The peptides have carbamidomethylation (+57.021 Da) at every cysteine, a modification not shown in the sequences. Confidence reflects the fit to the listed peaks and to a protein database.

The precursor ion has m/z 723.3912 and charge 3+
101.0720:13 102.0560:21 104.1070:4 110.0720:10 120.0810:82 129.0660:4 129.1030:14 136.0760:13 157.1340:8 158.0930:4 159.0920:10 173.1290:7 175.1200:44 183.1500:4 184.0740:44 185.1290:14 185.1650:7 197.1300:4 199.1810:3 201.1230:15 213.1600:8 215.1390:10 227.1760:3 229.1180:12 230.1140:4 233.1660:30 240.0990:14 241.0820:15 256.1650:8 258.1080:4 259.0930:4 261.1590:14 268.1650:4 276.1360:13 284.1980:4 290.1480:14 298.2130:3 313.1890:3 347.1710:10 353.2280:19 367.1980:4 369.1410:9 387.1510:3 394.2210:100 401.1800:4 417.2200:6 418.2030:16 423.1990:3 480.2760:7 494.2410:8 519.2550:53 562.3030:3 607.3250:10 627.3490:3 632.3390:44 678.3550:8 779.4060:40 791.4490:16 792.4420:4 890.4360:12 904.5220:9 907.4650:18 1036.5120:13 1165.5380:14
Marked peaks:
ion	m/z
imm Q	101.07
imm E	102.06
imm F	120.08
int(AL-CO)	157.13
y1-NH3	158.09
y1	175.12
int(AL)	185.13
int(LV-CO)	185.17
int(LT-H2O)	197.13
int(VE-CO)	201.12
int(LV)	213.16
int(LT)	215.14
int(VE)	229.12
int(TQ)	230.11
a2	233.17
int(EQ-H2O)	240.10
int(EE-H2O)	241.08
int(ALA)	256.17
int(EQ)	258.11
int(EE)	259.09
b2	261.16
int(FQ)	276.14
int(ALV)	284.20
y2	290.15
int(LAL)	298.21
int(QAL)	313.19
int(FQA)	347.17
int(EEQ-H2O)	369.14
int(EEQ)	387.15
y3-NH3	401.18
y3	418.20
int(FFQA)	494.24
y4	519.26
b5	607.33
y5	632.34
y6	779.41
b7	791.45
y7-NH3	890.44
b8	904.52
y7	907.47
y8	1036.51
y9	1165.54
Rank 1: LFFQALALVEEQFLTQDR (0.90)
Modifications: none
Precursor error: +9.4 ppm
Intensity explained: 70%
Backbone bonds with an ion: 13 of 17
Source protein: Proteasome regulatory particle (rpn-7, Q7RZ97)
Neutral mass: 2167.152 Da

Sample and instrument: The sample derives from Neurospora crassa. Experimental condition: strain: FGSC 2489; genotype: wild type; medium: Vogel's salts, pre-grown on 2% sucrose; treatment: cellobiose; dose: 0.5%; time: 2 minute. The peptides come from proteins digested with trypsin. The spectra were recorded on Q Exactive.